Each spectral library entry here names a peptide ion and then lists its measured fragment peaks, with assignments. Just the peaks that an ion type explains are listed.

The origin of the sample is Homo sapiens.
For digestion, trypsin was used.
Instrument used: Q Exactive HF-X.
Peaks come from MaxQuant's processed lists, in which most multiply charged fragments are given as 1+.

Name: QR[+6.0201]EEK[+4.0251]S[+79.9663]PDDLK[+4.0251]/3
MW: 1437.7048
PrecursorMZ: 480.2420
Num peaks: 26
213.09 6 int(PD)
246.21 7 y2-H2O
247.19 2 y2-NH3
264.22 72 y2
274.16 7 b2-NH3
291.19 7 b2
328.11 34 int(PDD)
332.20 7 b5-H2O^2+
332.69 3 b5-NH3^2+
341.20 3 b5^2+
379.25 11 y3
392.24 3 a3
420.23 11 b3
494.28 12 y4
532.25 9 b4-NH3
549.27 29 b4
591.33 69 y5
660.35 31 y6-H3PO4
663.38 18 b5-H2O
664.37 25 b5-NH3
681.39 100 b5
750.41 30 b6-H3PO4
1077.52 42 b9-H3PO4
1158.47 23 b9-NH3
1175.49 15 b9
1190.61 7 b10-H3PO4
Assignment confidence: 99%